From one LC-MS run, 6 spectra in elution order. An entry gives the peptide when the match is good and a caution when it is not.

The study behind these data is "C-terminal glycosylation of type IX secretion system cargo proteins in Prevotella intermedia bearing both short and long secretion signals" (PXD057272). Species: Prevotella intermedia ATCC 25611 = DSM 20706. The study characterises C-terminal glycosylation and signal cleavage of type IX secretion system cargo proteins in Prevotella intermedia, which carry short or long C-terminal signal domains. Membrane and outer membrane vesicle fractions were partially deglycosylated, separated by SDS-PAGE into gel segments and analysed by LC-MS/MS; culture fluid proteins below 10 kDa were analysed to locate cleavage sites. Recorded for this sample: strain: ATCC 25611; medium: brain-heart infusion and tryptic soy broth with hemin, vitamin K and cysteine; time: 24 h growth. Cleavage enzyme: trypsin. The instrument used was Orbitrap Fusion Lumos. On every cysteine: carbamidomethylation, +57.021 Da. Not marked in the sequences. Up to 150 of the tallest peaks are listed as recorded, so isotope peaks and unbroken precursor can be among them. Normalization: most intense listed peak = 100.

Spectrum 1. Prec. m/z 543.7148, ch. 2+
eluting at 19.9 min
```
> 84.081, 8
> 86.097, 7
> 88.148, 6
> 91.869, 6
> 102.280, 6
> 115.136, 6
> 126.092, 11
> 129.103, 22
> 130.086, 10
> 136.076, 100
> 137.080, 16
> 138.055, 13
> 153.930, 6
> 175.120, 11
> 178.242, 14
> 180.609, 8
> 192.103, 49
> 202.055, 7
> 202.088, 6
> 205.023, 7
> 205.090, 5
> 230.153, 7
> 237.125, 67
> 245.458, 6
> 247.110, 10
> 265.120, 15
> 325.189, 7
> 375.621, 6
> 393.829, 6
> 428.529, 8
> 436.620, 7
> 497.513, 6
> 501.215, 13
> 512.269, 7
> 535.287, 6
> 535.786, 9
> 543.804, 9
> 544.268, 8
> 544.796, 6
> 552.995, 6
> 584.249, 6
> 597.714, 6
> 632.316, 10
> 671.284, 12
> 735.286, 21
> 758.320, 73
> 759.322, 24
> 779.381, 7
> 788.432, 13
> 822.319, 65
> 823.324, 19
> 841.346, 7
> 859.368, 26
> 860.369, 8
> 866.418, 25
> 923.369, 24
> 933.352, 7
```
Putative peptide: YTSSM[Oxidation]YM[Dioxidation]R [90%]
PTMs: oxidation on M5 and dioxidation on M7
Residues the ladder does not order: S4-M5, Y6-M7
Peak identities:
- y1 +R, 175.120
- y3 +YM[Dioxidation], 501.215
- y5 +SM[Oxidation], 735.286
- y6 +S, 822.319
- y7 +T, 923.369
- b2 +YT, 265.120
- y5-CH4SO, 671.284
- y6-CH4SO, 758.320
- y7-CH4SO, 859.368
- b2-H2O, 247.110
- a2, 237.125
- imm Y, 136.076
- imm Y isotope, 137.080
- y6-CH4SO isotope, 759.322
- y6 isotope, 823.324
- y7-CH4SO isotope, 860.369

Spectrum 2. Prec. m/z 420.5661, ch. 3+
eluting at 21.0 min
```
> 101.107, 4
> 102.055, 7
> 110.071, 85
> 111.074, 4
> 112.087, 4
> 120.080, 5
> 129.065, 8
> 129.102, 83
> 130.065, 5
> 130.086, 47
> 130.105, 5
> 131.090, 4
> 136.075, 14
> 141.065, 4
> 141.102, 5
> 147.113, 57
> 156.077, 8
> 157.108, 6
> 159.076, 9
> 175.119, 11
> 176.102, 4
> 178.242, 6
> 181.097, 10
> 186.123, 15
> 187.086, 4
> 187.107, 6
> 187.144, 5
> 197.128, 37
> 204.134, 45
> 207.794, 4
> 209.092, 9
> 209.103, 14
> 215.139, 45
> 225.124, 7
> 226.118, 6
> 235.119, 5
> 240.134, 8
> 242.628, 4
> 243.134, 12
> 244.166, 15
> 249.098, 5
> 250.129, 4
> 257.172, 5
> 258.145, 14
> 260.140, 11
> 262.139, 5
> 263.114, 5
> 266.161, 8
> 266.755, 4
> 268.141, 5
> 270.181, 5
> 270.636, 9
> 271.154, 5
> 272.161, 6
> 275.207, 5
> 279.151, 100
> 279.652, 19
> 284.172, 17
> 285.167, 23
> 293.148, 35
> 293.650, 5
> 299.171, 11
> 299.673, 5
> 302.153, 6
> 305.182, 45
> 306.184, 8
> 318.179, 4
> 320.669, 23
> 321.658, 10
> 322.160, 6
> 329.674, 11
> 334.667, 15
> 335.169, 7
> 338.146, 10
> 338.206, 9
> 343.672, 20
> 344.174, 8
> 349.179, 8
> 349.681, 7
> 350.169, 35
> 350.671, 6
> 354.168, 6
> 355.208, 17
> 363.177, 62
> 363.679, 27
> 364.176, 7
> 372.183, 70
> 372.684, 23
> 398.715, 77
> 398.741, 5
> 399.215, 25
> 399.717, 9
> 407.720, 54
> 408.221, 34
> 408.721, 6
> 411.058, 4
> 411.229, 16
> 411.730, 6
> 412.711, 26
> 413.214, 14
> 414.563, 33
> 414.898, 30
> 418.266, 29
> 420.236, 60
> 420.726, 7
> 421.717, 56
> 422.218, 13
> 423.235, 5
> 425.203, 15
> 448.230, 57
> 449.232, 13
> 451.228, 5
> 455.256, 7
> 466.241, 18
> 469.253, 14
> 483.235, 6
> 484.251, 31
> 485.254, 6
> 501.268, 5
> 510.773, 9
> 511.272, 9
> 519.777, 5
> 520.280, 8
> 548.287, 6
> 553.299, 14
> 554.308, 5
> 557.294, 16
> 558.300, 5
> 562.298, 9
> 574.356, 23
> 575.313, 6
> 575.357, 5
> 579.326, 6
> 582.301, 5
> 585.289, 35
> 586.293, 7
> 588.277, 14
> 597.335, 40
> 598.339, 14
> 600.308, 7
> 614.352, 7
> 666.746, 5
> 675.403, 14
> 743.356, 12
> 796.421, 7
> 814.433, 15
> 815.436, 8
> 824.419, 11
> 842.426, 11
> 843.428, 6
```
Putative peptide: RQYHTGVLTGK [99%]
PTMs: none
Peptide ends: one end was not made by the enzyme
Residues the ladder does not order: R1-Q2
Peak identities:
- y1 +K, 147.113
- y2 +G, 204.134
- y3 +T, 305.182
- y4 +L, 418.266
- y6 +GV, 574.356
- y7 +T, 675.403
- y7^2, 338.206
- b2 +RQ, 285.167
- b3 +Y, 448.230
- b4 +H, 585.289
- b4^2, 293.148
- b5^2 +T, 343.672
- b6 +G, 743.356
- b6^2, 372.183
- b7 +V, 842.426
- b10^2 +LTG, 557.294
- y1-H2O, 129.102
- y1-NH3, 130.086
- y2-H2O, 186.123
- y2-NH3, 187.107
- b2-NH3, 268.141
- b5-H2O^2, 334.667
- b6-H2O^2, 363.177
- b7-H2O, 824.419
- b7-H2O^2, 412.711
- b8-H2O^2, 469.253
- b9-H2O^2, 519.777
- b10-H2O^2, 548.287
- a2, 257.172
- a7, 814.433
- precursor-H2O^3, 414.563
- internal-TG-H2O, 141.065
- internal-TG, 159.076
- internal-LT-CO, 187.144
- internal-LT-H2O, 197.128
- internal-LT, 215.139
- internal-TGV-H2O, 240.134
- internal-TGV, 258.145
- internal-GVL, 270.181
- internal-LTG, 272.161
- imm K, 101.107
- imm H, 110.071
- imm R-NH3, 112.087
- imm Y, 136.075
- imm H isotope, 111.074
- y1-H2O isotope, 130.105
- y1-NH3 isotope, 131.090
- b4^2 isotope, 293.650
- y3 isotope, 306.184
- b5-H2O^2 isotope, 335.169
- b5^2 isotope, 344.174
- b6-H2O^2 isotope, 363.679
- b6^2 isotope, 372.684
- b7-H2O^2 isotope, 413.214
- precursor-H2O^3 isotope, 414.898
- b3 isotope, 449.232
- y6 isotope, 575.357
- b4 isotope, 586.293
- a7 isotope, 815.436
- b7 isotope, 843.428

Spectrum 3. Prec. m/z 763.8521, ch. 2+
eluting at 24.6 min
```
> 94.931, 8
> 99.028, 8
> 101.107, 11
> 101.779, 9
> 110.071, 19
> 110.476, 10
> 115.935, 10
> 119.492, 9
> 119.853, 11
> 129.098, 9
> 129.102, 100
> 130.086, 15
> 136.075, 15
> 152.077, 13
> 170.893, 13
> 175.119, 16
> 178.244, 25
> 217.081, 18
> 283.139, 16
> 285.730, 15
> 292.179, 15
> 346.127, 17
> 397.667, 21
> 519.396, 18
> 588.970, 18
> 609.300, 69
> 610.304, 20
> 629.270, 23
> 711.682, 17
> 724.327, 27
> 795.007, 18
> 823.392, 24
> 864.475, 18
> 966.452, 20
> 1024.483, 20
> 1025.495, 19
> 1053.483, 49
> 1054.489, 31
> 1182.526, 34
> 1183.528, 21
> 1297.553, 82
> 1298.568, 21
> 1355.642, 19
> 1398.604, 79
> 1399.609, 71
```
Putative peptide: KTDESE[Methyl]VDYQE[Methyl]R [90%]
PTMs: methylation on E6 and methylation on E11
Residues the ladder does not order: Y9-E11
Peak identities:
- y1 +R, 175.119
- y4 +YQE[Methyl], 609.300
- y5 +D, 724.327
- y6 +V, 823.392
- y7 +E[Methyl], 966.452
- y8 +S, 1053.483
- y9 +E, 1182.526
- y10 +D, 1297.553
- y11 +T, 1398.604
- a1, 101.107
- internal-TD, 217.081
- internal-TDE, 346.127
- imm Y, 136.075
- y4 isotope, 610.304
- y8 isotope, 1054.489
- y9 isotope, 1183.528
- y11 isotope, 1399.609

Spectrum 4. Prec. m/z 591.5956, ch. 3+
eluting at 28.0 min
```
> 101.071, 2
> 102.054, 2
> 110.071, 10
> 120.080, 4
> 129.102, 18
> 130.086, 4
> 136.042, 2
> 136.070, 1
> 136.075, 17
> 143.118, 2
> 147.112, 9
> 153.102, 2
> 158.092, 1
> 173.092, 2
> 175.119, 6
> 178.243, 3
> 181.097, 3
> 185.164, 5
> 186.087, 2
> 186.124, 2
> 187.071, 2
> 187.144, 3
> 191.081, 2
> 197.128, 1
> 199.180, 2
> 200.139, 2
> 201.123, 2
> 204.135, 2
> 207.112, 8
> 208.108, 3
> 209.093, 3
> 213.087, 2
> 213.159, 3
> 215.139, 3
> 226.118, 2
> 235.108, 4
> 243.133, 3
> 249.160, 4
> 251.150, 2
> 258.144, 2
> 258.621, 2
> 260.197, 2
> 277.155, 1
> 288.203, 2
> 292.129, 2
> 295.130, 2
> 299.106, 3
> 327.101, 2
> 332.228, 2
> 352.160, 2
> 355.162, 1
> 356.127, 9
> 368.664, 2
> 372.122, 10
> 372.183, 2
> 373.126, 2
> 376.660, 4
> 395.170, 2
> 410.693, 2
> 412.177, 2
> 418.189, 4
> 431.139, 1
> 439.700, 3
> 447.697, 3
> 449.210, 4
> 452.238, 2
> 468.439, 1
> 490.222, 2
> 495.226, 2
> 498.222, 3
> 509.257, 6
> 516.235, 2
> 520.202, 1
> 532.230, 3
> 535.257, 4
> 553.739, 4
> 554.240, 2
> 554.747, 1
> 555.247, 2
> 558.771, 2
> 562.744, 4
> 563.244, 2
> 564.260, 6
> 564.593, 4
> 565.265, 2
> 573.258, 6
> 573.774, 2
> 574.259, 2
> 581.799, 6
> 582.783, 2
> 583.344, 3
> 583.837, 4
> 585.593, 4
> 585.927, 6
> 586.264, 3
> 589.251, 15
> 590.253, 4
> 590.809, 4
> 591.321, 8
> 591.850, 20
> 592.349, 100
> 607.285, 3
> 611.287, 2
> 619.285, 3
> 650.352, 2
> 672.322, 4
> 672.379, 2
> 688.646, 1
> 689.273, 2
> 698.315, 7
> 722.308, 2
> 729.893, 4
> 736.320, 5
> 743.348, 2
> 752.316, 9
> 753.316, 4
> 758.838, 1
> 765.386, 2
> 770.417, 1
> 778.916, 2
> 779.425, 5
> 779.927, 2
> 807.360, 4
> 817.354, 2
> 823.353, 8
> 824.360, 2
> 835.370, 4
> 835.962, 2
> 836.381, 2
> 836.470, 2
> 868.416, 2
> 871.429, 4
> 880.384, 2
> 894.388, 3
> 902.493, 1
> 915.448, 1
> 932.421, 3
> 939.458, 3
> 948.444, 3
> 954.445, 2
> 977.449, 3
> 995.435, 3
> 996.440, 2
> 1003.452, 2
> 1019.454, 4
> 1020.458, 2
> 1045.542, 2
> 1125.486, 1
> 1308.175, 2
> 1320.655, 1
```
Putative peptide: QPM[Oxidation]YLETAAYGHM[Dioxidation]GR [85%]
PTMs: oxidation on M3 and dioxidation on M13
Residues the ladder does not order: Q1-P2, M3-Y4, M13-G14
Peak identities:
- y1 +R, 175.119
- y3 +M[Dioxidation]G, 395.170
- y4 +H, 532.230
- y5 +G, 589.251
- y5^2, 295.130
- y6 +Y, 752.316
- y6^2, 376.660
- y7 +A, 823.353
- y7^2, 412.177
- y8 +A, 894.388
- y8^2, 447.697
- y9 +T, 995.435
- y9^2, 498.222
- y10^2 +E, 562.744
- y11^2 +L, 619.285
- b2 +QP, 226.118
- y1-NH3, 158.092
- y10-H2O^2, 553.739
- b2-H2O, 208.108
- b2-NH3, 209.093
- b3-NH3, 356.127
- b8-H2O, 932.421
- b9-H2O, 1003.452
- a1, 101.071
- precursor-H2O^3, 585.593
- internal-AYG, 292.129
- imm E, 102.054
- imm H, 110.071
- imm Y, 136.075
- y10-H2O^2 isotope, 554.240
- y10-H2O^2 2nd isotope, 554.747
- y10-H2O^2 3rd isotope, 555.247
- y10^2 isotope, 563.244
- precursor-H2O^3 isotope, 585.927
- precursor-H2O^3 2nd isotope, 586.264
- y5 isotope, 590.253
- y6 isotope, 753.316
- y7 isotope, 824.360
- y9 isotope, 996.440

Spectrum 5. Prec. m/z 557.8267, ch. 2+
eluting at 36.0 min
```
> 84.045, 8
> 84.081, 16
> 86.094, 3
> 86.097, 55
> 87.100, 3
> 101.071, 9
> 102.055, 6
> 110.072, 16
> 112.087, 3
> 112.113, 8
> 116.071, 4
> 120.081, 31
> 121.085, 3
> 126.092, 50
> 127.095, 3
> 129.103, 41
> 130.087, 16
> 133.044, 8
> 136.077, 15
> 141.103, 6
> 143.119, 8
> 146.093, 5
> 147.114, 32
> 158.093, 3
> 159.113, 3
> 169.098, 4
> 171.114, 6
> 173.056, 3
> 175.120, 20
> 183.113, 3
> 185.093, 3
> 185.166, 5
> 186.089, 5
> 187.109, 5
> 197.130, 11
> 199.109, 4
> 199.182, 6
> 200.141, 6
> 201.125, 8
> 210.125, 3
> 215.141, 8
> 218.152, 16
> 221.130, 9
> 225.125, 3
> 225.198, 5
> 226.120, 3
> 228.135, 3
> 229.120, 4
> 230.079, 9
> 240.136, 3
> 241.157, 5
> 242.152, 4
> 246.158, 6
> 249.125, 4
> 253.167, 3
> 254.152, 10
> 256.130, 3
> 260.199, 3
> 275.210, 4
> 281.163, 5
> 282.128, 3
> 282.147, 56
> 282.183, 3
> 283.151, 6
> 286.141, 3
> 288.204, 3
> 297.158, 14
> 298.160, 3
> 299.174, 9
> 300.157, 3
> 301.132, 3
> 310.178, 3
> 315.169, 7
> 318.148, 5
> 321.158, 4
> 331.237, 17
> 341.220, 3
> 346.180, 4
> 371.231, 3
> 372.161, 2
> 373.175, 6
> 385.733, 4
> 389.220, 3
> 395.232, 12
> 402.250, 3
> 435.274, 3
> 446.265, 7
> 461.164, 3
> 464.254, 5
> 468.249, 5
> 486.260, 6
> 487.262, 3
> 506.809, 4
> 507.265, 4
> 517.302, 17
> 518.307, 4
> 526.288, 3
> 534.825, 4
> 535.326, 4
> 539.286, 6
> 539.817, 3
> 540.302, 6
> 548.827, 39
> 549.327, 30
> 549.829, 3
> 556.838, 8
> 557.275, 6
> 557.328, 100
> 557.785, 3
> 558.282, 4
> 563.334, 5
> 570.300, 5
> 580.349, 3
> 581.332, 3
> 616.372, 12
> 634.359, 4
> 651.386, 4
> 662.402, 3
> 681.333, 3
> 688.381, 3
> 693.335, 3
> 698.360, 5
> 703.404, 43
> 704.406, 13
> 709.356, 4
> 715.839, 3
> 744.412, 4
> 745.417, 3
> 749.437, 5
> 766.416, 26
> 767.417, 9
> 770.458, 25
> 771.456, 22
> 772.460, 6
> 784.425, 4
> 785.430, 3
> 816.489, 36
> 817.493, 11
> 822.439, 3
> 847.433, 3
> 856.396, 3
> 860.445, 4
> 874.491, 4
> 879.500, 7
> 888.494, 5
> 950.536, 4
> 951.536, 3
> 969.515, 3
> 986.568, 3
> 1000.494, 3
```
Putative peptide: [Acetyl]-QKLSVADLAK [80%]; or QK[Acetyl]LSVADLAK [10%]
Peak identities (best match):
- y1 +K, 147.114
- y2 +A, 218.152
- y3 +L, 331.237
- y4 +D, 446.265
- y5 +A, 517.302
- y6 +V, 616.372
- y7 +S, 703.404
- y8 +L, 816.489
- b2 +[Acetyl]-QK, 299.174
- b7, 784.425
- y1-H2O, 129.103
- y1-NH3, 130.087
- y2-H2O, 200.141
- y2-NH3, 201.125
- b2-H2O, 281.163
- b2-NH3, 282.147
- b3-NH3, 395.232
- b5-H2O, 580.349
- b5-NH3, 581.332
- b6-H2O, 651.386
- b7-H2O, 766.416
- b8-H2O, 879.500
- b9-H2O, 950.536
- precursor-H2O^2, 548.827
- internal-VA-CO, 143.119
- internal-SV-CO, 159.113
- internal-SV-H2O, 169.098
- internal-VA, 171.114
- internal-SV, 187.109
- internal-DL, 229.120
- internal-VAD, 286.141
- internal-ADL, 300.157
- internal-LSVA, 371.231
- internal-SVAD, 373.175
- imm Q-NH3, 84.045
- imm K-NH3, 84.081
- imm L/I, 86.097
- imm Q, 101.071
- imm L/I isotope, 87.100
- b2-NH3 isotope, 283.151
- y5 isotope, 518.307
- precursor-H2O^2 isotope, 549.327
- precursor-H2O^2 2nd isotope, 549.829
- y7 isotope, 704.406
- b7-H2O isotope, 767.417
- b7 isotope, 785.430
- y8 isotope, 817.493
- b9-H2O isotope, 951.536

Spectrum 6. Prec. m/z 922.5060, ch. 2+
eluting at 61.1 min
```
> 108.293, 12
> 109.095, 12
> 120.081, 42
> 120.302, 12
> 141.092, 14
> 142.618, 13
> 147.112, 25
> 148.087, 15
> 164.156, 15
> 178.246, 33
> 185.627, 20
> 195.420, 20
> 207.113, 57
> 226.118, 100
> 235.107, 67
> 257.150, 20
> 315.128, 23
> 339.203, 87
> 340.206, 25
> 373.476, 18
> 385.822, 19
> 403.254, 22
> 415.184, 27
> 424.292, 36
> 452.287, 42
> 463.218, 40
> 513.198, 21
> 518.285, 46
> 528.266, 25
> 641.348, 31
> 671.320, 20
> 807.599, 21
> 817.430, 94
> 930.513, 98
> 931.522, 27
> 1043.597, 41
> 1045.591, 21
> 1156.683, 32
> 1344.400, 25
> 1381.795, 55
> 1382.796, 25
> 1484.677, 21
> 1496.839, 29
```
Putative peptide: FSLDPQLIIGEIDIE[Methyl]K [85%]
PTMs: methylation on E15
Residues the ladder does not order: F1-S2, L3-D4, P5-Q6, G10-I12, I14-E15
Peak identities:
- y1 +K, 147.112
- y3 +IE[Methyl], 403.254
- y4 +D, 518.285
- y7 +GEI, 817.430
- y8 +I, 930.513
- y9 +I, 1043.597
- y10 +L, 1156.683
- y12 +PQ, 1381.795
- b2 +FS, 235.107
- b4 +LD, 463.218
- a2, 207.113
- internal-PQ, 226.118
- internal-IE[Methyl], 257.150
- internal-PQL, 339.203
- internal-GEID, 415.184
- internal-PQLI, 452.287
- imm F, 120.081
- internal-PQL isotope, 340.206
- y8 isotope, 931.522
- y12 isotope, 1382.796